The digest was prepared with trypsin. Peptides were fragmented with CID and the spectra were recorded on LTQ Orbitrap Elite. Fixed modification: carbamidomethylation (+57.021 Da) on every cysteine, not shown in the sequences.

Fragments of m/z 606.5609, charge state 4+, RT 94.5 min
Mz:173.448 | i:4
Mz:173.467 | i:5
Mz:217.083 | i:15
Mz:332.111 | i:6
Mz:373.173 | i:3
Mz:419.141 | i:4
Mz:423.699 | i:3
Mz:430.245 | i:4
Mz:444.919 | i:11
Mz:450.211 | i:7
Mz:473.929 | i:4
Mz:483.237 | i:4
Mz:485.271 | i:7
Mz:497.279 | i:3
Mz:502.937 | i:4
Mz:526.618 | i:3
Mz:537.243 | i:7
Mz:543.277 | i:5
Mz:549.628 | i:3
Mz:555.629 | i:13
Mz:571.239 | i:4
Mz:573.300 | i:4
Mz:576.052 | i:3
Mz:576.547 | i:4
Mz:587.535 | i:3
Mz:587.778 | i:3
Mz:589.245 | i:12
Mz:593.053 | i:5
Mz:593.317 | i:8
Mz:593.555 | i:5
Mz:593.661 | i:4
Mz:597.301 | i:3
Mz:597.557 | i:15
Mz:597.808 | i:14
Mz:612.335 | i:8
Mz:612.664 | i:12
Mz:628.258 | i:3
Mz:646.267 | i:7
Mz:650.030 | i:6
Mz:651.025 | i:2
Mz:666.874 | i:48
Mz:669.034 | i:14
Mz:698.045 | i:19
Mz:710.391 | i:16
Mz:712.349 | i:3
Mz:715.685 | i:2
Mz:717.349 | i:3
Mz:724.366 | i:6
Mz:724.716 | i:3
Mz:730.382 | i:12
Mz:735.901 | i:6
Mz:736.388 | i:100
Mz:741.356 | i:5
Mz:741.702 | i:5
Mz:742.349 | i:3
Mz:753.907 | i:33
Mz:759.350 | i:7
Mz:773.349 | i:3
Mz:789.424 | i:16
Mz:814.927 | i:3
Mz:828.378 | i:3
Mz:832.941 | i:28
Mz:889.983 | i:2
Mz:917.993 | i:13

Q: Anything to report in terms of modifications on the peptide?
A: None to report.

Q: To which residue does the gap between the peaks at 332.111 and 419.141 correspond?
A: A difference of 87.030 is observed; it matches serine (S), residue mass 87.032.

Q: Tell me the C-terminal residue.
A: Arginine, R.

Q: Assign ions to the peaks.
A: {"b2": 217.083, "b3": 332.111, "internal DSGI": 373.173, "b4": 419.141, "y11+++": 444.919, "y12+++": 473.929, "y8++": 497.279, "y13+++": 502.937, "y14+++": 526.618, "y15+++": 555.629, "b6-H2O": 571.239, "b6": 589.245, "y16+++": 593.317, "y17+++": 612.335, "y17+++ iso1": 612.664, "b7-H2O": 628.258, "b7": 646.267, "y18+++": 650.030, "y11++": 666.874, "y19+++": 669.034, "y20+++": 698.045, "y12++": 710.391, "y21+++": 736.388, "y13++": 753.907, "b8": 759.350, "y14++": 789.424, "b9-H2O": 828.378, "y15++": 832.941, "y17++": 917.993}

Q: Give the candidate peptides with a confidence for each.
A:
1. SEDSGIGLSASSPELSEHLRVPR	firm, 99%

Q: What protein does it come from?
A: Protein DOP1B (Dop1b, Q3UHQ6), residues 586 to 608.

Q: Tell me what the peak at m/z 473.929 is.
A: Ion y12+++ is the peak at m/z 473.929: the last 12 residues (SPELSEHLRVPR), charge 3+.

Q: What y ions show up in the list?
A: y8, y11, y12, y13, y14, y15, y16, y17, y18, y19, y20 and y21.

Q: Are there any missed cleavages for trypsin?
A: Yes, 1: after R20.